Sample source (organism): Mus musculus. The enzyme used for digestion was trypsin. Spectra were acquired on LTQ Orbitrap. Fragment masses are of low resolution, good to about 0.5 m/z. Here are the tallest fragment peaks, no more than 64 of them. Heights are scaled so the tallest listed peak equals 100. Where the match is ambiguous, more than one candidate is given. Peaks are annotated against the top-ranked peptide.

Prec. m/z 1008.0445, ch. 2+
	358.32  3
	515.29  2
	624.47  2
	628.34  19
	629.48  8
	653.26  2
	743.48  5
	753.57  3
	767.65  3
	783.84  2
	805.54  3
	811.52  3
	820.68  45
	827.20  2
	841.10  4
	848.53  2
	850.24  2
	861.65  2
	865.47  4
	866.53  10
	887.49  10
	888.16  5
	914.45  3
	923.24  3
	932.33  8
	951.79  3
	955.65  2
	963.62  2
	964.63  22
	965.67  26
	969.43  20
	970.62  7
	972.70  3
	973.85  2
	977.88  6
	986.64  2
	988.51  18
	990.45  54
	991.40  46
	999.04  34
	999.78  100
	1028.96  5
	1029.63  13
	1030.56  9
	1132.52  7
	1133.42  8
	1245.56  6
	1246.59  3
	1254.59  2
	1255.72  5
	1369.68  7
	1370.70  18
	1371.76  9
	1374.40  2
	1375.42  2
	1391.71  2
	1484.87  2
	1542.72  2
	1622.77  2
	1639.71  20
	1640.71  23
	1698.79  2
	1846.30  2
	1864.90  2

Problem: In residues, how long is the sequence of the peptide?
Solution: 17 amino acid residues.

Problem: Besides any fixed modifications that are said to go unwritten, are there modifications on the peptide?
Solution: Modified: yes (a heavy SILAC label on K3 and a heavy SILAC label on K17).

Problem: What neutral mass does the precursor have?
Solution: By the relation M = (m/z − 1.00728) × 2, M is 2014.074 Da.

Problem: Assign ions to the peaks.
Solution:
358.32  b_3-H2O
515.29  y_4
628.34  y_5
629.48  y_5 isotope
743.48  y_6
753.57  b_7-NH3
811.52  y_14-H2O++
820.68  y_14++
865.47  b_8-H2O
866.53  b_8-NH3
887.49  y_15++
969.43  y_8
970.62  y_8 isotope
999.04  parent-H2O++
1029.63  b_9-NH3
1030.56  b_9-NH3 isotope
1132.52  y_9
1245.56  y_10
1246.59  y_10 isotope
1254.59  b_11-H2O
1255.72  b_11-NH3
1369.68  b_12-H2O
1370.70  b_12-NH3
1371.76  b_12-NH3 isotope
1542.72  y_13
1622.77  y_14-NH3
1639.71  y_14
1640.71  y_14 isotope
1698.79  b_15-NH3

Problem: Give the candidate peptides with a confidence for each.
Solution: QLK(+6.02)PPAELYPEDINTFK(+6.02)
Match confidence: 99%

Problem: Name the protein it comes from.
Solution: MICOS complex subunit Mic60 (Immt, Q8CAQ8), residues 672 to 688.